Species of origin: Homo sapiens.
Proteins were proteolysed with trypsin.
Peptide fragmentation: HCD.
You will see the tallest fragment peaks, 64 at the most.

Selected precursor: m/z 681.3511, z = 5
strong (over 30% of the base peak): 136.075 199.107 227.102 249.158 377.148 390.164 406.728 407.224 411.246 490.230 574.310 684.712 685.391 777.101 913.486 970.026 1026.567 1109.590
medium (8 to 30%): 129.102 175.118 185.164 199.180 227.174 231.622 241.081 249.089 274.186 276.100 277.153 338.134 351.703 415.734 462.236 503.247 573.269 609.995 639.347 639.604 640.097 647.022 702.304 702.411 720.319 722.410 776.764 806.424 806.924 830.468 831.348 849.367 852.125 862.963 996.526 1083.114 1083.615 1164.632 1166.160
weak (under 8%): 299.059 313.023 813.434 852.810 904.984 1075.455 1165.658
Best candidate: TM[Oxidation]QITEEPEYLILTLLRFSYDQKYHVR
Reliability: firm, 99%
PTMs: oxidation on M2
Formula: C155H240N38O46S
Monoisotopic mass: 3401.7330 Da
Explained intensity: 84%
Species: Homo sapiens
Stretches of unproven order: T1-M2, T5-E6, P8-E9, L16-D21
Labelled peaks: 175.118 is y1 +R; 274.186 is y2 +V; 411.246 is y3 +H; 574.310 is y4 +Y; 702.411 is y5 +K; 351.703 is y5^2; 830.468 is y6 +Q; 415.734 is y6^2; 806.424 is y12^2; 862.963 is y13^2 +L; 913.486 is y14^2 +T; 970.026 is y15^2 +L; 647.022 is y15^3; 1026.567 is y16^2 +I; 684.712 is y16^3; 1083.114 is y17^2 +L; 722.410 is y17^3; 1164.632 is y18^2 +Y; 776.764 is y18^3; 852.125 is y20^3 +PE; 249.089 is b2 +TM[Oxidation]; 377.148 is b3 +Q; 490.230 is b4 +I; 720.319 is b6 +TE; 849.367 is b7 +E; 1075.455 is b9 +PE; 813.434 is y6-NH3; 407.224 is y6-NH3^2; 904.984 is y14-NH3^2; 573.269 is b5-H2O; 702.304 is b6-H2O; 831.348 is b7-H2O; 462.236 is a4; 199.107 is internal EP-CO; 199.180 is internal LI-CO; 227.102 is internal EP; 227.174 is internal LI; 249.158 is internal YL-CO; 276.100 is internal M[Oxidation]Q; 277.153 is internal YL; 390.164 is internal PEY; 503.247 is internal PEYL; 136.075 is immonium Y; 777.101 is y18^3 13C; 806.924 is y12^2 13C; 1083.615 is y17^2 13C